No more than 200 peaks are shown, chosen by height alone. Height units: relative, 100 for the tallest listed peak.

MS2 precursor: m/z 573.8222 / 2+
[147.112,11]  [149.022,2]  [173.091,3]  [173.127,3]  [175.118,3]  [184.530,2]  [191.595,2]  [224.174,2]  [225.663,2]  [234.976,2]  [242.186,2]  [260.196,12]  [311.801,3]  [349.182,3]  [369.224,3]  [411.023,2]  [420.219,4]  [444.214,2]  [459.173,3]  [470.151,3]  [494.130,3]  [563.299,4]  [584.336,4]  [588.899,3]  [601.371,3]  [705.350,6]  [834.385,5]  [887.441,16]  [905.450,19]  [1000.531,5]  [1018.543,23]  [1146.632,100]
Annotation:
  147.11 y1 +K
  260.20 y2 +I
  563.30 y5 +SSE
  905.45 y8 +DQV
  1018.54 y9 +L
  242.19 b2 +KL
  584.34 b5 +DQV
  887.44 b8 +SSE
  1000.53 b9 +I
  224.17 b2-H2O
  1146.63 prec
Suggested sequence: KLDQVSSEIK (very strong, 99%)
Modified residues: none | Monoisotopic mass: 1145.6292 Da | Error: +0.6 ppm | Matched intensity: 76% | Backbone bonds with an ion: 5 of 9 | Organism: Homo sapiens | Observed mass: 1145.630 Da | Specificity: one end was not made by the enzyme

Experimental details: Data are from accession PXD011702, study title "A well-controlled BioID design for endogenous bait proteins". This one is from Homo sapiens. Conditions of this sample: strain: HCT116; material: cells; treatment: doxorubicin and biotin; dose: doxorubicin 1 µM; biotin 50 µM; time: 24 h; medium: McCoy's 5A with dialyzed FBS; extract: streptavidin enrichment of biotinylated proteins. Proteins were subjected to digestion with trypsin. The data come from Q Exactive. These are deconvoluted peaks, so an ion of higher charge, the precursor included, can appear at its 1+ m/z.